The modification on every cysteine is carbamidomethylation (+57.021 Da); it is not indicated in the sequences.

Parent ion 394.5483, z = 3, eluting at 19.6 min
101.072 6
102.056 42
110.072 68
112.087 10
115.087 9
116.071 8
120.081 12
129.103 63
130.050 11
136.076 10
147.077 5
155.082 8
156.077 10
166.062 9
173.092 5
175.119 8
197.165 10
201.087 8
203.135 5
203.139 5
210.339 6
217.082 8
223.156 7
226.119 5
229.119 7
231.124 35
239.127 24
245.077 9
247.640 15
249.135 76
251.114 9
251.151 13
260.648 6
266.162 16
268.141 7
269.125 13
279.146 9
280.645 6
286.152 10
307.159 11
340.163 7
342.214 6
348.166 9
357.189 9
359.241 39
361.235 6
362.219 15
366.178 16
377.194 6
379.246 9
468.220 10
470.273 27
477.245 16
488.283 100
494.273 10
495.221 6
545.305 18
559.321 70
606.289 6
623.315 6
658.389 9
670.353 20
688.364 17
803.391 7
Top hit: KHLDEAERLA
Chance of being right: 0.99
Modifications: none
Elemental formula: C50H84N16O17
Calculated monoisotopic mass: 1180.6200 Da
Bonds covered: 7 of 9
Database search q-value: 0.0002
Precursor neutral mass: 1180.623 Da
Order not fixed by the main ion series: K1-H2, L9-A10
Fragment annotation:
mz,ion
203.14,y2
359.24,y3
488.28,y4
559.32,y5
688.36,y6
803.39,y7
266.16,b2
379.25,b3
494.27,b4
247.64,b4(2+)
623.32,b5
342.21,y3-17
470.27,y4-18
670.35,y6-18
249.14,b2-17
361.24,b3-18
362.22,b3-17
477.25,b4-17
239.13,b4-17(2+)
606.29,b5-17
173.09,internal-EA-28
201.09,internal-EA
217.08,internal-DE-28
223.16,internal-HL-28
229.12,internal-LD
245.08,internal-DE
251.15,internal-HL
268.14,internal-ER-18
286.15,internal-ER
357.19,internal-AER
366.18,internal-HLD
495.22,internal-HLDE
102.06,imm E
110.07,imm H
112.09,imm R-17

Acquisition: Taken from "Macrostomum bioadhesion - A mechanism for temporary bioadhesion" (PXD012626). The sample was obtained from Macrostomum lignano. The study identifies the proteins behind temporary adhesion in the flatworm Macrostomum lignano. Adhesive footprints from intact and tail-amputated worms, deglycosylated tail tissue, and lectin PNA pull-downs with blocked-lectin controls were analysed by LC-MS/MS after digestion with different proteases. Sample conditions: strain: DV1; material: tail tissue; extract: deglycosylated. Enzymatic digestion was performed using Lys-N. Precursors were fragmented using HCD; instrument: Q Exactive.